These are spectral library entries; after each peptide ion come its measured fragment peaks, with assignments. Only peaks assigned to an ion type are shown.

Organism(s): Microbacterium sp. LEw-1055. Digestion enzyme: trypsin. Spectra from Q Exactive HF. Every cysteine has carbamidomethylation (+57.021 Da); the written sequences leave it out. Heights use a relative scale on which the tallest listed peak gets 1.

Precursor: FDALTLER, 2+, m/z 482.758
74.061: 0.02 Imm-T / 84.045: 0.02 Imm-E-H2O / 86.097: 0.26 Imm-L/I / 112.088: 0.02 Imm-R-NH3 / 120.081: 1.00 Imm-F / 175.119: 0.20 y(1) /
187.144: 0.04 internal-LT-CO / 215.138: 0.03 internal-LT / 235.107: 0.18 a(2) / 243.133: 0.02 internal-LE / 263.103: 0.32 b(2) / 287.135: 0.02 y(2)-NH3 /
334.139: 0.08 b(3) / 417.245: 0.04 y(3) / 518.294: 0.17 y(4) / 631.373: 0.04 y(5) / 702.414: 0.15 y(6) / 817.437: 0.06 y(7)
Certainty: 0.99